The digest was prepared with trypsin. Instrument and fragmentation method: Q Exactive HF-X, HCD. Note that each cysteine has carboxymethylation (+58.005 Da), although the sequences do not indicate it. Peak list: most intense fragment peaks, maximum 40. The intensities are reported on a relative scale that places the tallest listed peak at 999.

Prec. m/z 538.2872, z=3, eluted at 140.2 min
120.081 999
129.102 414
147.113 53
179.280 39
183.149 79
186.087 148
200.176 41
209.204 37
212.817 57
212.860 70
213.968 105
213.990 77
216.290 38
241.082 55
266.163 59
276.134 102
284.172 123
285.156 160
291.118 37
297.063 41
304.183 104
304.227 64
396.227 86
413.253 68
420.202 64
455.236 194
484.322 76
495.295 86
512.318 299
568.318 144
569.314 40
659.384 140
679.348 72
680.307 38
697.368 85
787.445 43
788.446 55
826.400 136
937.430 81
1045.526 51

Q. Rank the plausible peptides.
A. KVGQVFQEELGNHK
P(correct): 99%

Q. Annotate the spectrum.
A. 120.081 [imm(F)], 129.102 [y1-H2O], 512.318 [b5], 455.236 [y4], 285.156 [int. VGQ], 186.087 [int. GQ], 568.318 [y5], 659.384 [b6], 826.400 [y7], 284.172 [y2], 276.134 [int. FQ], 396.227 [b4-NH3], 495.295 [b5-NH3], 697.368 [y6], 937.430 [y8-NH3], 484.322 [a5], 679.348 [y6-H2O], 413.253 [b4], 266.163 [y2-H2O], 147.113 [y1], 1045.526 [b9], 787.445 [b7], 200.176 [a2]

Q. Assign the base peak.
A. You are looking at imm(F) at m/z 120.081, which corresponds to the immonium ion of phenylalanine.

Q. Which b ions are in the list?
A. b4, b5, b6, b7 and b9.